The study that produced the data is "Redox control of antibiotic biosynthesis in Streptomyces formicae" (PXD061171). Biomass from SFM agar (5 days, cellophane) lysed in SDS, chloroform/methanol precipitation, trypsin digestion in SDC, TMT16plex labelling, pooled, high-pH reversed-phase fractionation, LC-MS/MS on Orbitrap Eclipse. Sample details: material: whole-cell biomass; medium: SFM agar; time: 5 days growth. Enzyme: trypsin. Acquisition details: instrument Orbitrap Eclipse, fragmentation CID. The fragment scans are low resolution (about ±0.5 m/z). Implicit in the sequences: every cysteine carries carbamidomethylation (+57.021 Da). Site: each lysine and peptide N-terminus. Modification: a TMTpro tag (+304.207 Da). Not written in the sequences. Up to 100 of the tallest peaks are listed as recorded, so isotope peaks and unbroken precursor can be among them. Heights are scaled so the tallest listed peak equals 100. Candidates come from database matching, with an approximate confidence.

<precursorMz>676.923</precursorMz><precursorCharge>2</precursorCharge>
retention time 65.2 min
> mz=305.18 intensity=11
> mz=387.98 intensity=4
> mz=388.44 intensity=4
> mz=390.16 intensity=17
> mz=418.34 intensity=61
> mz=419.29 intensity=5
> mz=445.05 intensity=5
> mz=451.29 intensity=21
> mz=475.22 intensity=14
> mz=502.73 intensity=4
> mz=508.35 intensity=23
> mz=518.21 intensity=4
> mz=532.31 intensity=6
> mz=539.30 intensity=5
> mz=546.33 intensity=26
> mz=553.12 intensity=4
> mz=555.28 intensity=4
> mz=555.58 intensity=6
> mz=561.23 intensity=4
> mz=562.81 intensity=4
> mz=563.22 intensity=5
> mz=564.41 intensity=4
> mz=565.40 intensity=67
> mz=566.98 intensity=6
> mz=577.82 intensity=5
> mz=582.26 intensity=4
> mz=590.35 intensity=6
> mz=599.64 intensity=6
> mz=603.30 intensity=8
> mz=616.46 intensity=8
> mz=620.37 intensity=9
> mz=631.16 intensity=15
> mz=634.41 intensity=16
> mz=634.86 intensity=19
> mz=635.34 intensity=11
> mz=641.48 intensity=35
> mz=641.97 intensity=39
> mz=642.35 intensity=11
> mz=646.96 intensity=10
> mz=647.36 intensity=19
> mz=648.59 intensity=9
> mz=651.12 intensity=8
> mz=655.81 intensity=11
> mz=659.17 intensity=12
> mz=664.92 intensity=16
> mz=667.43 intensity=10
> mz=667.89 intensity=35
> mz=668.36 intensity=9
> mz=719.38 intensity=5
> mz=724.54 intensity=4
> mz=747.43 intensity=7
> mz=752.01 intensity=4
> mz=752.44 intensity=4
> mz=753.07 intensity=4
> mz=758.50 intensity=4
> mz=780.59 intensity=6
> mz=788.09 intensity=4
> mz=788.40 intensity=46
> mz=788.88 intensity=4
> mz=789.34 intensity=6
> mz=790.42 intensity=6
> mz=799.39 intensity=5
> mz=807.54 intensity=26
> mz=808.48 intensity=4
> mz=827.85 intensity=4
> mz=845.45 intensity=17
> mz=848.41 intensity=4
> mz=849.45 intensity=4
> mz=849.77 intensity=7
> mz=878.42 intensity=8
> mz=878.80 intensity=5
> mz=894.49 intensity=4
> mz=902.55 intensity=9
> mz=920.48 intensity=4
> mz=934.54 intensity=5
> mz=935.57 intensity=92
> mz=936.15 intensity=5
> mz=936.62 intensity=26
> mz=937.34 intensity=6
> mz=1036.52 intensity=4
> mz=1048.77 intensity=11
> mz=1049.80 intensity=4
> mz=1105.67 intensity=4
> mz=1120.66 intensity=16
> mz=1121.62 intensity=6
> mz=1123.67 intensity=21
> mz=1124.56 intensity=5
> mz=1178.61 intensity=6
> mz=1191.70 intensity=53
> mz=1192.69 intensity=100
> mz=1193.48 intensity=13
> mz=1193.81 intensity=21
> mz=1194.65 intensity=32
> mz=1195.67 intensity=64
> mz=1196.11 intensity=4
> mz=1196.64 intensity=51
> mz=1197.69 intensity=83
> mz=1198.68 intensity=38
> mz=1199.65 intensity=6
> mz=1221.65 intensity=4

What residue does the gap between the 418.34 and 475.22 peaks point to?
The two peaks differ by 56.88; this matches glycine (G), residue mass 57.02.

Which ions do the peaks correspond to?
451.29 y1 +K, 508.35 y2 +G, 565.40 y3 +G, 807.54 y5 +EL, 935.57 y7 +GA, 418.34 b1 +L, 475.22 b2 +G, 546.33 b3 +A, 788.40 b5 +EL, 845.45 b6 +G, 902.55 b7 +G, 790.42 y5-NH3, 390.16 a1, 647.36 a4, 667.89 precursor-H2O++, 419.29 b1 isotope, 808.48 y5 isotope

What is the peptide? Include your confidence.
LGAELGGK
Estimated confidence: 99%
Next best: -

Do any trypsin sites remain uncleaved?
There are none.

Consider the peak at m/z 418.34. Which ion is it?
m/z: 418.34 | Ion: b1 | Description: the first residue (L), charge 1+

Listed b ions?
b1, b2, b3, b5, b6 and b7.